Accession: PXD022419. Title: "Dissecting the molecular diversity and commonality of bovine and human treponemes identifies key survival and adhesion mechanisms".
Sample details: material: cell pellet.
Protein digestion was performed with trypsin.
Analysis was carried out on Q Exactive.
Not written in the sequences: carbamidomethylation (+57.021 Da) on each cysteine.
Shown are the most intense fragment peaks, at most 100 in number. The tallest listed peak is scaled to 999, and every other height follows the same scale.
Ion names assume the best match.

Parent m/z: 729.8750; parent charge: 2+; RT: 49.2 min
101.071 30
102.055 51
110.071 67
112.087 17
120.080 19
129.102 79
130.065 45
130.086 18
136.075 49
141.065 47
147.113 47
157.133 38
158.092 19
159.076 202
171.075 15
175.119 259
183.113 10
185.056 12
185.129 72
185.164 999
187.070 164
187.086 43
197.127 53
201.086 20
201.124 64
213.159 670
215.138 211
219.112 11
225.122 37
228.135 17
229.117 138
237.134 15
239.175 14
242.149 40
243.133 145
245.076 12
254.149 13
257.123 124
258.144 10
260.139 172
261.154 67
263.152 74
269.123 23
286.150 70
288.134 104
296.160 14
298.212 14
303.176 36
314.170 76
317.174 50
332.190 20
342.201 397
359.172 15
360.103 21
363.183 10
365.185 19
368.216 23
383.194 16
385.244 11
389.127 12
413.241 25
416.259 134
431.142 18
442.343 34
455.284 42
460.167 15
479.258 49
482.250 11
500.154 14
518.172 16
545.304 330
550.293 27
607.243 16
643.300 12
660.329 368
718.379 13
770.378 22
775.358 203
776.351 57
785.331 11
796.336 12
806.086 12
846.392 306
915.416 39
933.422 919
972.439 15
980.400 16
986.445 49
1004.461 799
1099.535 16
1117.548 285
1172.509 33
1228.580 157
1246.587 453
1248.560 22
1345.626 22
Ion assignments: 101.07 = Q immonium, 102.06 = E immonium, 112.09 = R-NH3 immonium, 141.07 = AS-H2O internal, 157.13 = LA-CO internal, 158.09 = y1-NH3, 159.08 = AS internal, 175.12 = y1, 185.13 = LA internal, 185.16 = a2, 187.07 = AD internal, 201.12 = VE-CO internal, 213.16 = b2, 215.14 = EL-CO internal, 225.12 = EL-H2O internal, 229.12 = VE internal, 242.15 = LQ internal, 243.13 = EL internal, 245.08 = DE internal, 286.15 = y2-NH3, 296.16 = ELA-H2O internal, 303.18 = y2, 314.17 = ELA internal, 342.20 = b3, 360.10 = DDE internal, 389.13 = SADD internal, 413.24 = VELA internal, 416.26 = y3, 431.14 = ADDE internal, 455.28 = b4, 545.30 = y4, 643.30 = y5-NH3, 660.33 = y5, 775.36 = y6, 846.39 = y7, 915.42 = y8-H2O, 933.42 = y8, 986.45 = y9-H2O, 1004.46 = y9, 1099.54 = y10-H2O, 1117.55 = y10, 1228.58 = y11-H2O, 1246.59 = y11
Proposed peptide: LVELASADDELQR (prob. 0.99)
PTMs: none | Intensity explained: 82% | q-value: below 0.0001 | From protein: Uncharacterized protein (HMPREF9195_00429, A0AA87NTM1) | Order not shown by the fragments: L1-V2